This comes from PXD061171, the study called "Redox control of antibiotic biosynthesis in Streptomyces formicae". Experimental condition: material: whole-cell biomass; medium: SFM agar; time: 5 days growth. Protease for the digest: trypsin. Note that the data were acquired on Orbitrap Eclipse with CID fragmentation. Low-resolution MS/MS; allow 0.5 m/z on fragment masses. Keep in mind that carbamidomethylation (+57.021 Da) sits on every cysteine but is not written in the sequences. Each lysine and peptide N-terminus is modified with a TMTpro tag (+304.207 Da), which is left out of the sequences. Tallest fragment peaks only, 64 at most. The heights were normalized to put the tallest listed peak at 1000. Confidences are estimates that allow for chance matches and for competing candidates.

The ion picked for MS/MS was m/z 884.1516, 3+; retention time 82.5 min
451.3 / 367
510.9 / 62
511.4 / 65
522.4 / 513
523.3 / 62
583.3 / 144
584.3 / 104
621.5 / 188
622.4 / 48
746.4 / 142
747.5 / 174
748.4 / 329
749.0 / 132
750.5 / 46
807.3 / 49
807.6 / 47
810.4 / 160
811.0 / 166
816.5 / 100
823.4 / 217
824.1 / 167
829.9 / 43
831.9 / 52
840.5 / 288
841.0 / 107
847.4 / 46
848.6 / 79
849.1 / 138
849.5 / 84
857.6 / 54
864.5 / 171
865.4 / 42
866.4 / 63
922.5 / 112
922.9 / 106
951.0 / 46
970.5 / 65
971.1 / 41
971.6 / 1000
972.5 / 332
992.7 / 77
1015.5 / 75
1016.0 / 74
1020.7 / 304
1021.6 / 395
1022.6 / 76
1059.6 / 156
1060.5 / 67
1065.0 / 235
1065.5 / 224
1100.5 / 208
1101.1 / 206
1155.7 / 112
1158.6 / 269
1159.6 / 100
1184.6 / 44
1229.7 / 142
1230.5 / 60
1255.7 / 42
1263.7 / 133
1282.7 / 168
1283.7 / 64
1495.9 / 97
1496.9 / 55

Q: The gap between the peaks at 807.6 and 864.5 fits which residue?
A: A residue mass of 57.0, that of glycine (G), matches the observed gap of 56.9.

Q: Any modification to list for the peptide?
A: Yes - oxidation on M4.

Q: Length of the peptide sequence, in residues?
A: Number of residues: 19.

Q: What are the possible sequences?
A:
- YGVM(+15.99)SIPTLNVYQGGEVAK	high, 99%

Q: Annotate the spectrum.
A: 451.3 = y1, 522.4 = y2, 621.5 = y3, 750.5 = y4, 807.6 = y5, 864.5 = y6, 992.7 = y7, 1155.7 = y8, 841.0 = y13++, 971.6 = b6, 1282.7 = b9, 1495.9 = b11, 748.4 = b11++, 829.9 = b12++, 922.5 = b14++, 951.0 = b15++, 1015.5 = b16++, 1065.0 = b17++, 1100.5 = b18++, 847.4 = y6-NH3, 523.3 = y2 13C, 622.4 = y3 13C, 865.4 = y6 13C, 972.5 = b6 13C, 1283.7 = b9 13C, 1496.9 = b11 13C